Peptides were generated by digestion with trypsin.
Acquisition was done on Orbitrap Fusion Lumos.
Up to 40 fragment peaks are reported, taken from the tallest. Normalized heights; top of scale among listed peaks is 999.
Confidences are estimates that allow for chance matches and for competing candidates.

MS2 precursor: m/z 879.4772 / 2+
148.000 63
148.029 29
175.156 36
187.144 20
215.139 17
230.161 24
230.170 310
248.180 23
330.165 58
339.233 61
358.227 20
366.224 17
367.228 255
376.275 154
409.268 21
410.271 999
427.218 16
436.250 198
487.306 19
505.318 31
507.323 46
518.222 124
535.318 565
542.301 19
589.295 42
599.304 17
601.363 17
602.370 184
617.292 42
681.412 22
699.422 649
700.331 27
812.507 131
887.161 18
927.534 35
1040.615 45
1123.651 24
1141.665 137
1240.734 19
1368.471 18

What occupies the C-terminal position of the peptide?
Lysine, K.

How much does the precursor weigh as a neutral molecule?
1756.940 Da [(m/z − 1.00728) × 2].

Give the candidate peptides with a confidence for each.
1. (+229.16)-HC(+47.98)VTLDLPPEK(+229.16) [90%]

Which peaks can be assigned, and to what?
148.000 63 ?
148.029 29 ?
175.156 36 ?
187.144 20 int. TL-CO
215.139 17 int. TL
230.161 24 ?
230.170 310 tag ion
248.180 23 ?
330.165 58 int. TLD
339.233 61 a1
358.227 20 ?
366.224 17 ?
367.228 255 b1
376.275 154 y1
409.268 21 ?
410.271 999 ?
427.218 16 ?
436.250 198 ?
487.306 19 y2-H2O
505.318 31 y2
507.323 46 ?
518.222 124 b2
535.318 565 ?
542.301 19 ?
589.295 42 a3
599.304 17 ?
601.363 17 ?
602.370 184 y3
617.292 42 b3
681.412 22 y4-H2O
699.422 649 y4
700.331 27 b4-H2O
812.507 131 y5
887.161 18 ?
927.534 35 y6
1040.615 45 y7
1123.651 24 y8-H2O
1141.665 137 y8
1240.734 19 y9
1368.471 18 ?